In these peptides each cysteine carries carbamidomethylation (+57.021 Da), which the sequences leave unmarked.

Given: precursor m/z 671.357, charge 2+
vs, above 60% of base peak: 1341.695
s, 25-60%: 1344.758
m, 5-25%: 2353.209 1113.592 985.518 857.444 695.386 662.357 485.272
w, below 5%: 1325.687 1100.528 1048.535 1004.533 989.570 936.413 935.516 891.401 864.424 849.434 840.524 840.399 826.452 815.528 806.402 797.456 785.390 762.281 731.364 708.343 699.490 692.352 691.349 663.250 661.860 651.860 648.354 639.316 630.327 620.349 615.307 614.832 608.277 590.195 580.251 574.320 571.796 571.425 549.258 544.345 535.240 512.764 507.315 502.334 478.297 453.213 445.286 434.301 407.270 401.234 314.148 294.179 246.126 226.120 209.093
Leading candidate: LDKQYTDAIFK [0.99]
Calculated monoisotopic mass: 1340.6976 Da
Matched intensity: 24%
Backbone bonds with an ion: 6 of 10
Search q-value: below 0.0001
Protein match: Beta-galactosidase (BKM63_19840, A0A1J7BNV8)
Taxon: Flavobacterium johnsoniae
Observed mass: 1340.699 Da
Ions assigned:
y2 294.179
y3 407.270
y4 478.297
b4 485.272
b5-H2O 630.327
precursor-H2O^2 662.357
b6-H2O 731.364
y7-NH3 840.399
y7 857.444
b7 864.424
y8 985.518
b9 1048.535
y9 1113.592

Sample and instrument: The sample originates from Flavobacterium johnsoniae. Digestion: trypsin. Data were collected on timsTOF Pro.